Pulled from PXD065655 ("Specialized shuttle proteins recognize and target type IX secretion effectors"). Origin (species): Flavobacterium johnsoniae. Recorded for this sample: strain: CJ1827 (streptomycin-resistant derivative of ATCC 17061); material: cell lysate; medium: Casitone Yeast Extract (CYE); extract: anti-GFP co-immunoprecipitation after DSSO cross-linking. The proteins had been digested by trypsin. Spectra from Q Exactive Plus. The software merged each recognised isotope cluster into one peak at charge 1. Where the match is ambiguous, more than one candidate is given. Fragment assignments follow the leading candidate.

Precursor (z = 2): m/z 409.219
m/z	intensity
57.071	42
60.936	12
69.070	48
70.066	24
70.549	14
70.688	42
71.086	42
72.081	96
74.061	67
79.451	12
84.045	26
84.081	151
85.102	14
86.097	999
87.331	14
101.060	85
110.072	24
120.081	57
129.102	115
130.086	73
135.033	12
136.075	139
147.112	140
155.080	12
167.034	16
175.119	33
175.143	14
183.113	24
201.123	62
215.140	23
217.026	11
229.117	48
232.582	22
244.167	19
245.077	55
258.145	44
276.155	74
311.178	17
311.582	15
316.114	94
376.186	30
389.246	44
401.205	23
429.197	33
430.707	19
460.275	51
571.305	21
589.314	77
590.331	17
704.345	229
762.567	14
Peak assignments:
| m/z | ion |
|---|---|
| 147.11 | y1 +K |
| 276.16 | y2 +E |
| 460.28 | y4 +AI |
| 589.31 | y5 +E |
| 704.35 | y6 +D |
| 229.12 | b2 +ID |
| 429.20 | b4 +EA |
| 129.10 | y1-18 |
| 130.09 | y1-17 |
| 258.15 | y2-18 |
| 571.31 | y5-18 |
| 201.12 | a2 |
| 401.21 | a4 |
| 245.08 | int DE |
| 316.11 | int DEA |
| 84.05 | imm E-18 |
| 84.08 | imm K-17 |
| 86.10 | imm L/I |
Top hit: IDEAIEK, probability 0.99
Calculated monoisotopic mass: 816.4229 Da
Share of listed intensity explained: 68%
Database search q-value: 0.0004